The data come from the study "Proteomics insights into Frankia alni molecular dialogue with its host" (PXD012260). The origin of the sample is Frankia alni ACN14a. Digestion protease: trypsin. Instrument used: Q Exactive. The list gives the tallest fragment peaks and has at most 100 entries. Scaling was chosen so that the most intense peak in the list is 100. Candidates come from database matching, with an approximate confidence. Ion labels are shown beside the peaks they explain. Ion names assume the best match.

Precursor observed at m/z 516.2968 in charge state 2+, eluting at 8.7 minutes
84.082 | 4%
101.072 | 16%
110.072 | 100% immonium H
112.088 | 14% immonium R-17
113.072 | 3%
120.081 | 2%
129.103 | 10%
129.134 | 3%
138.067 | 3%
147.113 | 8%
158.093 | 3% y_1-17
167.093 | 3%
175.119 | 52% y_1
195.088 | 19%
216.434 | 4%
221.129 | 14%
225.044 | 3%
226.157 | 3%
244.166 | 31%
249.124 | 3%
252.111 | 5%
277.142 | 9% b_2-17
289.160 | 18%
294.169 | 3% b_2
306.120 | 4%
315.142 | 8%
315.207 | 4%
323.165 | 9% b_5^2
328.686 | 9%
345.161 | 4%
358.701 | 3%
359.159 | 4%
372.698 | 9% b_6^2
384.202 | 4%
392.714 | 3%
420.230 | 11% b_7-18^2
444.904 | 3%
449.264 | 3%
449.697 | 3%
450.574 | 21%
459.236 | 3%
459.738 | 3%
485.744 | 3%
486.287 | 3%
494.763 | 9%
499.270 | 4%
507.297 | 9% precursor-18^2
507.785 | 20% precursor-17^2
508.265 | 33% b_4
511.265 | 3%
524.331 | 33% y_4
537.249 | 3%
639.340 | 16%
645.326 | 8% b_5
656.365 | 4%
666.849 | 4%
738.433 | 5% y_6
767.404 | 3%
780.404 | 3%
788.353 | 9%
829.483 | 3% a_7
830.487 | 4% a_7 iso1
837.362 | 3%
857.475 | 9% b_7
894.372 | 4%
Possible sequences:
1) HRVDHVLR [almost certain, 98%]
Calculated mass: 1030.5784 Da; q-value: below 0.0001; Protein's organism: Frankia alni; Order taken from the database: H1-R2, V3-D4